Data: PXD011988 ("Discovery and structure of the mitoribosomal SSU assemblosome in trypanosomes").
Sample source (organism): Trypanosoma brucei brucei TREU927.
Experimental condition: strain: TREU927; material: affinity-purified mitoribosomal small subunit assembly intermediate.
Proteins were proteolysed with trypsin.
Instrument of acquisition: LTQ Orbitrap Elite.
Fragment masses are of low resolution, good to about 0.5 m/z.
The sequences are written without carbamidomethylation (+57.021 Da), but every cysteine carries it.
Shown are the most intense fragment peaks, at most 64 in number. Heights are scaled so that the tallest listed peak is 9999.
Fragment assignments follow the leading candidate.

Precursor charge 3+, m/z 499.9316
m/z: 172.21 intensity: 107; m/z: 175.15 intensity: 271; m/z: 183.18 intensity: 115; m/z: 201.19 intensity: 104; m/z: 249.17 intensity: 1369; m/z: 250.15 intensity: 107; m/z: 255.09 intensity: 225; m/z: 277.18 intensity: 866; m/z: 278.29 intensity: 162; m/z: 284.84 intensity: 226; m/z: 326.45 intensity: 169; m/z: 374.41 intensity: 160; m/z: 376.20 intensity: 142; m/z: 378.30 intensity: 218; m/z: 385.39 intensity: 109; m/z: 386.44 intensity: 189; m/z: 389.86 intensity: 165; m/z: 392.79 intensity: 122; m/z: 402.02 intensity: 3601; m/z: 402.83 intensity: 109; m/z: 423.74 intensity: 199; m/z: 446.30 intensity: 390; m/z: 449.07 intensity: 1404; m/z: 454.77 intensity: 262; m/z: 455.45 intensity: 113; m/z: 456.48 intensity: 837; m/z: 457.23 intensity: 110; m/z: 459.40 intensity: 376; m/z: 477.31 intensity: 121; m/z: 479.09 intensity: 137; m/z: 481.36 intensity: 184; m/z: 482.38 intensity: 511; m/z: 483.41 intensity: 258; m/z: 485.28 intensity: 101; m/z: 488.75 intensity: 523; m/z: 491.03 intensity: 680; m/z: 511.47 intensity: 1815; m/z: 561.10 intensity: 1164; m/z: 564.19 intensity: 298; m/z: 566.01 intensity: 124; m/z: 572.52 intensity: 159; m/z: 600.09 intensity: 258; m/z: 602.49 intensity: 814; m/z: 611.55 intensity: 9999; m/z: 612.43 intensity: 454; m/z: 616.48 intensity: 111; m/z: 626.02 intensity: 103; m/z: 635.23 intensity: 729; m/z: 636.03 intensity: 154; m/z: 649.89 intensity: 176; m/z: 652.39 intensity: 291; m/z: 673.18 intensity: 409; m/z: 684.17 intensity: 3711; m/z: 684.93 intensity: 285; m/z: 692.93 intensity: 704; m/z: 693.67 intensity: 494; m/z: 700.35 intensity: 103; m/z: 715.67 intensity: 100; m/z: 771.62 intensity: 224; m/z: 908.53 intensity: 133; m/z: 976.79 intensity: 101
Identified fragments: 175.15 (y1+), 652.39 (y5+), 454.77 (y7++), 511.47 (y8++), 561.10 (y9++), 611.55 (y10++), 692.93 (y11++), 277.18 (b2+), 378.30 (b3+), 635.23 (y5-NH3+), 602.49 (y10-H2O++), 402.02 (y10-H2O+++), 456.48 (y11-H2O+++), 459.40 (b4-H2O+), 249.17 (a2+), 636.03 (y5-NH3+ M+1)
Matches:
- IYTVIQQPDHQR, probability 0.99
Calculated mass: 1496.7736 Da
Share of listed intensity explained: 62%
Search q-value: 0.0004
Protein match: Uncharacterized protein (Tb09.160.3800, Q38F25)
Residues: 31-42
Organism: Trypanosoma brucei